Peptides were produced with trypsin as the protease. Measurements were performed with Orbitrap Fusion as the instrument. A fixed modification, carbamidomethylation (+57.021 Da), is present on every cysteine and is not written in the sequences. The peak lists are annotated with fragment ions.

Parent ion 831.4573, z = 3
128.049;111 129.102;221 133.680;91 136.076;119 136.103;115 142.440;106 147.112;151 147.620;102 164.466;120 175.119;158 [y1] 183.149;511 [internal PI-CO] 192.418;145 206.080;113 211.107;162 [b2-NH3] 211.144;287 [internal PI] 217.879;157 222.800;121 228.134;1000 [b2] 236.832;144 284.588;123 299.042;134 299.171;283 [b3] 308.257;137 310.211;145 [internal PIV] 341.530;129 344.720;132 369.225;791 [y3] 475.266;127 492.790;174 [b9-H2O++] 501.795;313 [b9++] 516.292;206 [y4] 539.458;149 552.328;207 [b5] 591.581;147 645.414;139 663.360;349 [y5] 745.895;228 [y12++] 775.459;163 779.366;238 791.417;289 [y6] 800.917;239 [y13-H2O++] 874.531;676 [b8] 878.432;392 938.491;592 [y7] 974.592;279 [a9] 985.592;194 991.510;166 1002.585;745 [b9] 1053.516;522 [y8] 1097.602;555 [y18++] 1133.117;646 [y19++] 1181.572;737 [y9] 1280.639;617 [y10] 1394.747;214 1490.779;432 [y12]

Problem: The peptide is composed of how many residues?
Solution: Its length is 21 residues.

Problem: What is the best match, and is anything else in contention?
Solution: VQAPRPPKQPIVQDFQFFPPR
How sure: 99%

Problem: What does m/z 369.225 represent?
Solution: m/z 369.225 = y3; the last 3 residues (PPR), charge 1+.

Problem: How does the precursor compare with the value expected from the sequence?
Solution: The calculated m/z is 831.4569, so the error is +0.5 ppm.

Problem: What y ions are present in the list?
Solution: y1, y3, y4, y5, y6, y7, y8, y9, y10, y12, y18 and y19.